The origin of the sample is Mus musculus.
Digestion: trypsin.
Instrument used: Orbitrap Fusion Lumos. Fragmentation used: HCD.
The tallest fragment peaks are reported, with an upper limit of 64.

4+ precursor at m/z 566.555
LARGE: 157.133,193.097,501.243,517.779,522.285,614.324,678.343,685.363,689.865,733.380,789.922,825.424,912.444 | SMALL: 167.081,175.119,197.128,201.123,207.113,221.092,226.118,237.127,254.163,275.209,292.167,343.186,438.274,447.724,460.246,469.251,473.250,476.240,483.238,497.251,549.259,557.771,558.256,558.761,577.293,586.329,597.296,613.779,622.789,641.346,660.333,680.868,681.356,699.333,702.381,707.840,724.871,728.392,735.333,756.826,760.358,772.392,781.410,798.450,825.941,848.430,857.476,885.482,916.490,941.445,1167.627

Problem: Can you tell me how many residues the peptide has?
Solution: 19 residues in total.

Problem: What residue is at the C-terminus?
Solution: Lysine (K)

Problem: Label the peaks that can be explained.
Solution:
| m/z | ion |
|---|---|
| 275.209 | y2 |
| 438.274 | y3 |
| 1167.627 | y9 |
| 641.346 | y10²⁺ |
| 689.865 | y11²⁺ |
| 460.246 | y11³⁺ |
| 733.380 | y12²⁺ |
| 789.922 | y13²⁺ |
| 501.243 | b4 |
| 614.324 | b5 |
| 685.363 | b6 |
| 343.186 | b6²⁺ |
| 798.450 | b7 |
| 885.482 | b8 |
| 680.868 | y11-H2O²⁺ |
| 681.356 | y11-NH3²⁺ |
| 724.871 | y12-NH3²⁺ |
| 483.238 | b4-H2O |
| 597.296 | b5-NH3 |
| 473.250 | a4 |
| 586.329 | a5 |
| 201.123 | internal LS |
| 292.167 | internal YK |

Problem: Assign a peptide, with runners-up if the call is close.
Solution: DRTQIALSPNNHEVHIYKK
Certainty: confident